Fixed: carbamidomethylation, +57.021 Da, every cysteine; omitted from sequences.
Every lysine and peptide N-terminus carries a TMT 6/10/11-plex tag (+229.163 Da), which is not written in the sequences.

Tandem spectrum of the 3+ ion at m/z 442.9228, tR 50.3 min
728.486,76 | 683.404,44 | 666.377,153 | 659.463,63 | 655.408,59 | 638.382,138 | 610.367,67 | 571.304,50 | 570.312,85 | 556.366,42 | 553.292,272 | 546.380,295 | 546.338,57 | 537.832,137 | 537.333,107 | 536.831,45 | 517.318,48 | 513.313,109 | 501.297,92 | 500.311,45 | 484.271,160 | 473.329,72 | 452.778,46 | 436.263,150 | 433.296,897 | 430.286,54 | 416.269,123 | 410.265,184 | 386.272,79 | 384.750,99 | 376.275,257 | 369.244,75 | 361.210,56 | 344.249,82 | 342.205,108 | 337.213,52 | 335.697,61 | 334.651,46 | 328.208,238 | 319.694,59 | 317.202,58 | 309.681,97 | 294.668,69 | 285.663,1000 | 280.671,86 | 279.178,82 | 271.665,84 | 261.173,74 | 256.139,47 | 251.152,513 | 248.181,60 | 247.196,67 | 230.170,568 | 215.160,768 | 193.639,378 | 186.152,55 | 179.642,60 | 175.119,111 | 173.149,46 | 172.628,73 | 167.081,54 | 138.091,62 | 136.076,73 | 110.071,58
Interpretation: RDS[Phospho]IIGK - 99%
Calculated monoisotopic mass: 1325.7474 Da | Mass error: -0.6 ppm | Explained intensity: 52% | From protein: Ras GTPase-activating protein 3 (RASA3, Q14644) | Protein positions: 88-94 | Species: Homo sapiens | Neutral mass: 1325.747 Da
Peak identities:
| m/z | ion |
|---|---|
| 376.275 | y1 |
| 433.296 | y2 |
| 546.380 | y3 |
| 659.463 | y4 |
| 386.272 | b1 |
| 193.639 | b1^2+ |
| 501.297 | b2 |
| 251.152 | b2^2+ |
| 334.651 | b3^2+ |
| 416.269 | y2-17 |
| 728.486 | y5-98 |
| 484.271 | b2-17 |
| 285.663 | b3-98^2+ |
| 683.404 | b4-98 |
| 342.205 | b4-98^2+ |
| 410.265 | precursor-98^3+ |
| 230.170 | intact tag |

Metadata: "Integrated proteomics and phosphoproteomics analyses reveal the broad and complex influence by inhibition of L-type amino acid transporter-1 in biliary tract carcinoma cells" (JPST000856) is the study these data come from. The sample was sourced from Homo sapiens. Sample conditions: strain: HuCCT1; material: biliary tract cancer cells; extract: IMAC phosphopeptide enrichment. Digested with trypsin. Mass spectrometer: Q Exactive.